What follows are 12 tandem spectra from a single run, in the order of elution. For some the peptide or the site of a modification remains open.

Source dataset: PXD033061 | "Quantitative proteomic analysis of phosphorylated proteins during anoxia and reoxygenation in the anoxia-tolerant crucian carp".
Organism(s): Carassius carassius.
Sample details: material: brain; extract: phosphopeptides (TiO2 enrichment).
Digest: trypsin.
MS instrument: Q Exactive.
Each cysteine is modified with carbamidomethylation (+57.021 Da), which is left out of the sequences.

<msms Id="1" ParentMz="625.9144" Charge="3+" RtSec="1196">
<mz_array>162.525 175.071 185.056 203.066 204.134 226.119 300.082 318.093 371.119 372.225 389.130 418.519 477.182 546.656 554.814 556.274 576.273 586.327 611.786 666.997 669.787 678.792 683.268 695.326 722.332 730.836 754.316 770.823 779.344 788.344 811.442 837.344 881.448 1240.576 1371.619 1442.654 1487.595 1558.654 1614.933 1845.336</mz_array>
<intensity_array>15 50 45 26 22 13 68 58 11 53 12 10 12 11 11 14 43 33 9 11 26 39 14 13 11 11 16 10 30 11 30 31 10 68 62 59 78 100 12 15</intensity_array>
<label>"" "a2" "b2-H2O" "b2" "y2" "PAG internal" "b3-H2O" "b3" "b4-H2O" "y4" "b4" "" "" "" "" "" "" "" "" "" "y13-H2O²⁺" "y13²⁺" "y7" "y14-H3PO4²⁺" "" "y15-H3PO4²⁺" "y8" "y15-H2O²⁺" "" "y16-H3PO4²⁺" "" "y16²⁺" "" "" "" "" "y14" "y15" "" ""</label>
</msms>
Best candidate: DSDAMETEDKAGSS(+79.97)PAGK [75%] or DSDAMETEDKAGS(+79.97)SPAGK [15%]

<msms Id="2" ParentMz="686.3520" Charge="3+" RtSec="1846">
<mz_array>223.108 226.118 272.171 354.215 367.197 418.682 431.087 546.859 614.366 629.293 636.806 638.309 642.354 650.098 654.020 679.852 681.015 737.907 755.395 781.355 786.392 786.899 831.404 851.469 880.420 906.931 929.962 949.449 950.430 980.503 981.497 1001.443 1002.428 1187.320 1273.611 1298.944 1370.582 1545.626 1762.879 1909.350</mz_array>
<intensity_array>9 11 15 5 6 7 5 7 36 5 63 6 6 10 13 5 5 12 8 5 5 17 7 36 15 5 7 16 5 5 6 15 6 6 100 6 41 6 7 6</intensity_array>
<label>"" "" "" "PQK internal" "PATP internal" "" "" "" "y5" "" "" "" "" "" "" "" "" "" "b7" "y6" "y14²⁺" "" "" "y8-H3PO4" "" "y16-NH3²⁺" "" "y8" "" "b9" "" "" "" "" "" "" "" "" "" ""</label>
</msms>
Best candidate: KVEEPATPQKPAS(+79.97)PQLTR [90%]
Calculated mass: 2056.0354 Da | Cleavages seen: 6 of 17

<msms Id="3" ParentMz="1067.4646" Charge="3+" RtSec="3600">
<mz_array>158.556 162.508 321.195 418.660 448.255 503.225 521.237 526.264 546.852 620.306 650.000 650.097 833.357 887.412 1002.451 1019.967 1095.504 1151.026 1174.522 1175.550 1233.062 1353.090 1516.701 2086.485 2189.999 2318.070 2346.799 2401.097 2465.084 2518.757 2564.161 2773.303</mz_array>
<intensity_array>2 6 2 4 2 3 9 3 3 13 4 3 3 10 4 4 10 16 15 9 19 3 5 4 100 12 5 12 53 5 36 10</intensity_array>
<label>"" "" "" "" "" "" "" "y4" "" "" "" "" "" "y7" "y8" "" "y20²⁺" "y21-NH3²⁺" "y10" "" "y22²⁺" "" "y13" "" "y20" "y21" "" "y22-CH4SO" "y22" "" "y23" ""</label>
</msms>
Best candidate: DGSS(+79.97)PIVM(+15.99)QPSSATETTQLTADSHHTSYR [70%] or DGS(+79.97)SPIVM(+15.99)QPSSATETTQLTADSHHTSYR [20%]

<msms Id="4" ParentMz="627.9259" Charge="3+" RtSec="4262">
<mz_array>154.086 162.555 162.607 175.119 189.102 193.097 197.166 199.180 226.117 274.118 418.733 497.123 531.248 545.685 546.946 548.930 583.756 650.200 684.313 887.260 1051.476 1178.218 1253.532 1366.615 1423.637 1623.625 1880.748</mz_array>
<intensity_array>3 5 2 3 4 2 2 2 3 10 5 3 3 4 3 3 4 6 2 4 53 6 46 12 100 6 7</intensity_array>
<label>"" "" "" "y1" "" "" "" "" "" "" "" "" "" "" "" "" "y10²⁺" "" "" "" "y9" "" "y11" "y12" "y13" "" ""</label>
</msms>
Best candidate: S(+79.97)GSFGLSDSRGDMMAQR [50%] or SGS(+79.97)FGLSDSRGDMMAQR [40%]

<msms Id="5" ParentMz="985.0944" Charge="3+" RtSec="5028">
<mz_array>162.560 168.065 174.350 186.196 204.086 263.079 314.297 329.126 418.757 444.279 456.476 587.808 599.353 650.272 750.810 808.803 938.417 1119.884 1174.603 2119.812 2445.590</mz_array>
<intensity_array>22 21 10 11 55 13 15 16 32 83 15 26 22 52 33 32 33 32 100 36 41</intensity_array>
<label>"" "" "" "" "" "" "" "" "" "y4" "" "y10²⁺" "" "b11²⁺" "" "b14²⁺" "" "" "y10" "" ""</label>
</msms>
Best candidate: KKQGS(+79.97)IDSDMEDSDYPYNENIPSIK [25%] or KKQGSIDS(+79.97)DMEDSDYPYNENIPSIK [25%] or KKQGSIDSDMEDS(+79.97)DYPYNENIPSIK [10%]

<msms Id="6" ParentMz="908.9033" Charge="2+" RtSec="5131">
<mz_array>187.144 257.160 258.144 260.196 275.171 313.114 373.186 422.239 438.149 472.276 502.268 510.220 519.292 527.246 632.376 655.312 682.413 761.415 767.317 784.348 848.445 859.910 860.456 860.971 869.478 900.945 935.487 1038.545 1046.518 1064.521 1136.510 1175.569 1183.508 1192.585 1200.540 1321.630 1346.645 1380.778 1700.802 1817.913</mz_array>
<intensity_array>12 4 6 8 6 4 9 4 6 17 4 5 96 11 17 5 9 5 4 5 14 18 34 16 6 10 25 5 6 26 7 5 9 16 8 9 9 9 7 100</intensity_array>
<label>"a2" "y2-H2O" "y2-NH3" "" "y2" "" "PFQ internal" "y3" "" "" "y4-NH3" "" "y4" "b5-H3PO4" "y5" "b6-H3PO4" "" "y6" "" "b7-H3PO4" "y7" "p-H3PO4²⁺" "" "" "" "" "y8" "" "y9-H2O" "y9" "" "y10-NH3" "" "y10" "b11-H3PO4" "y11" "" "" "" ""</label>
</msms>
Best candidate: TIS(+79.97)NEQESSELPFQK [50%] or T(+79.97)ISNEQESSELPFQK [50%]

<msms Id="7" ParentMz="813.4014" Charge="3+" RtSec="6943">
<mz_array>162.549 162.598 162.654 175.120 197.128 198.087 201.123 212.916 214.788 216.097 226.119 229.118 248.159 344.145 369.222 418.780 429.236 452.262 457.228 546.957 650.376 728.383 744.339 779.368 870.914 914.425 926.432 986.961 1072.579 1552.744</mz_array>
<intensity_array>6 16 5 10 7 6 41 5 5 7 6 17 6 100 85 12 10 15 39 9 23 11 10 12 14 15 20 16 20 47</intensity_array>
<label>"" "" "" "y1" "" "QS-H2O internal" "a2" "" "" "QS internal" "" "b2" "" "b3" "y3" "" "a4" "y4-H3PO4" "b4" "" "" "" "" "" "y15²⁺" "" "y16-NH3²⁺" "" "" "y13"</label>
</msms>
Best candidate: DLDLIQSTPM(+15.99)ESTLSLKT(+79.97)PPR [80%]

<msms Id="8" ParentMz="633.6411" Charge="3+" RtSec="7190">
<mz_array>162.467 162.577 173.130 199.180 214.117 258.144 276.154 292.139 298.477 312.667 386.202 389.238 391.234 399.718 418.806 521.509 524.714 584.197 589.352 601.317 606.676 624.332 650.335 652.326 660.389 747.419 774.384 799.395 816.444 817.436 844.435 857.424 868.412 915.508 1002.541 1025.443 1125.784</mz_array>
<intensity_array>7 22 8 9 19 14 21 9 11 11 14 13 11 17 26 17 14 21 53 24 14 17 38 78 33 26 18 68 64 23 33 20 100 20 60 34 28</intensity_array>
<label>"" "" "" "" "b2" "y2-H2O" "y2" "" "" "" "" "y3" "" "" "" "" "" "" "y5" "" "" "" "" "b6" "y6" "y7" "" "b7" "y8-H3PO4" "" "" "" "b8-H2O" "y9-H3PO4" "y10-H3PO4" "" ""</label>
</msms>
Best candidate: VNMHGIFSVS(+79.97)SASLIEK [95%]
Calculated mass: 1897.9009 Da | Cleavages seen: 8 of 16

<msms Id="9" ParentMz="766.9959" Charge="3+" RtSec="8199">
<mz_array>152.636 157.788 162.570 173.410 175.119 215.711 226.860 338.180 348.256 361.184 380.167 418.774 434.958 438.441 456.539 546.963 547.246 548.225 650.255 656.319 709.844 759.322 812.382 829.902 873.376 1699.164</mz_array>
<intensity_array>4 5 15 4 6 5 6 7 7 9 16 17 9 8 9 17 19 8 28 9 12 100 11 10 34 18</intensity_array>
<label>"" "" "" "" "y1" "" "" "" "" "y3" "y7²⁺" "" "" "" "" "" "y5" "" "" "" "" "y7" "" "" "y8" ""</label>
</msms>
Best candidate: ALQELS(+79.97)DEFAELNPDADGER [90%]
Calculated mass: 2297.9689 Da | Cleavages seen: 5 of 19

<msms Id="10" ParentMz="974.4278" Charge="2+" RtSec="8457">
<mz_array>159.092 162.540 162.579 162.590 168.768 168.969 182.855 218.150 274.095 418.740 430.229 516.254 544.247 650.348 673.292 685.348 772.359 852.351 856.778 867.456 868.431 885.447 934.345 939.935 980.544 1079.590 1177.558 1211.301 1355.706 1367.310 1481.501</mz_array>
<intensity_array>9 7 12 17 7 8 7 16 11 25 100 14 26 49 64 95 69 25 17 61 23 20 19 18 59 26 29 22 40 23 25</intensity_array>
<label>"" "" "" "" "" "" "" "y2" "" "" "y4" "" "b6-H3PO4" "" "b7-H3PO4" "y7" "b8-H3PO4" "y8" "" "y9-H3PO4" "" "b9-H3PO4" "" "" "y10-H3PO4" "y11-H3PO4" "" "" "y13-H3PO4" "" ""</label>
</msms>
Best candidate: AS(+79.97)GQAFEVILS(+79.97)PSAPDAK [99%]
Calculated mass: 1946.8428 Da | Cleavages seen: 4 of 17

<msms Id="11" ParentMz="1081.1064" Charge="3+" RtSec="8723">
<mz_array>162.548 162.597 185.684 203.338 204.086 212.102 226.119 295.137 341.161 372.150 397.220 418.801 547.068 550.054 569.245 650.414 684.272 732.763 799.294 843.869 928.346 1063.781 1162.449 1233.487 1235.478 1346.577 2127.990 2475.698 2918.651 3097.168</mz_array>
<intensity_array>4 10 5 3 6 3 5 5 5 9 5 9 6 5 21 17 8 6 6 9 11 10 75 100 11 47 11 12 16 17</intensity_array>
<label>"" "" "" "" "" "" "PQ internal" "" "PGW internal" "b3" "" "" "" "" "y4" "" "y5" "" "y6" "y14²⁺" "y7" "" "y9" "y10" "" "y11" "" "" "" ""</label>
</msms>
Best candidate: NQEMDKQSSDPQS(+79.97)PGWIASFEDDFSCR [45%] or NQEMDKQSS(+79.97)DPQSPGWIASFEDDFSCR [25%] or NQEMDKQS(+79.97)SDPQSPGWIASFEDDFSCR [15%]

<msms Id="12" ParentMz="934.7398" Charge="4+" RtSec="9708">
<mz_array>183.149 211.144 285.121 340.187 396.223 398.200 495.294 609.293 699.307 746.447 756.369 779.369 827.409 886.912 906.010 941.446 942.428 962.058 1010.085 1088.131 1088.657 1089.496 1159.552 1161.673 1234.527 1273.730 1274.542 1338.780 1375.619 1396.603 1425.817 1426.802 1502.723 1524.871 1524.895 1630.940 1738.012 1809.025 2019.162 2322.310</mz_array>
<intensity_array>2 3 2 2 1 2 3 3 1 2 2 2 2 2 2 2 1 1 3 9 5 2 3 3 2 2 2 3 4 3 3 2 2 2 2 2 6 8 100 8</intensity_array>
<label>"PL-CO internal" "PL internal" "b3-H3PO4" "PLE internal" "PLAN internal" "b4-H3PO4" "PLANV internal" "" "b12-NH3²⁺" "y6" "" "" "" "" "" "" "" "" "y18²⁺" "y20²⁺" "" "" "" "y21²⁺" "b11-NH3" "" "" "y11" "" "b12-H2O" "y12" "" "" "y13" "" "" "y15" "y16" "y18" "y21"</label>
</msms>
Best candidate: QS(+79.97)SLSKPLESNYFGVPLANVVSPERPIPLFIEK [30%] or QSS(+79.97)LSKPLESNYFGVPLANVVSPERPIPLFIEK [25%] or QSSLSKPLES(+79.97)NYFGVPLANVVSPERPIPLFIEK [15%] or QSSLS(+79.97)KPLESNYFGVPLANVVSPERPIPLFIEK [15%]